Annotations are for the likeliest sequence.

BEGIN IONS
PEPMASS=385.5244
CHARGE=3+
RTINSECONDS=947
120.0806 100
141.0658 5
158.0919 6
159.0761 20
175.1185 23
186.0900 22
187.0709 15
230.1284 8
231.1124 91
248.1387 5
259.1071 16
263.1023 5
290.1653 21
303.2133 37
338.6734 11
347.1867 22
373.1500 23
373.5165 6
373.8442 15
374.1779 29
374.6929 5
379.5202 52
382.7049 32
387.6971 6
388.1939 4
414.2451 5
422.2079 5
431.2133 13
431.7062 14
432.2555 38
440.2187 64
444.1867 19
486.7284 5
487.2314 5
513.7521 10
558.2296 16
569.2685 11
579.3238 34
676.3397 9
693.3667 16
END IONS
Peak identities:
F immonium	120.0806
y1-NH3	158.0919
internal-N[Deamidated]A-CO	159.0761
y1	175.1185
internal-N[Deamidated]A	187.0709
a2	248.1387
b2-NH3	259.1071
internal-FN[Deamidated]	263.1023
y4++	290.1653
y2	303.2133
y5-NH3++	338.6734
y5++	347.1867
b3-H2O	373.1500
prec-H2O+++	379.5202
y6++	382.7049
y3-H2O	414.2451
y7-H2O++	431.2133
y7-NH3++	431.7062
y3	432.2555
y7++	440.2187
b4-H2O	444.1867
y8++	513.7521
b5-H2O	558.2296
y4	579.3238
y5-NH3	676.3397
y5	693.3667
What it could be:
1. QFN[Deamidated]ANFEKR - high
Modified residues: deamidation on N3
Explained intensity: 74%
From protein: Periplasmic chaperone Spy (spy, Q8XDZ4)
Position in protein: 137-145
Precursor neutral mass: 1153.551 Da
Residues the ladder does not order: none

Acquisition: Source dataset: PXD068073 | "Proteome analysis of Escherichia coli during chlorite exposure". The analysed material came from Escherichia coli. Digestion of the proteins employed trypsin. Run on Orbitrap Astral.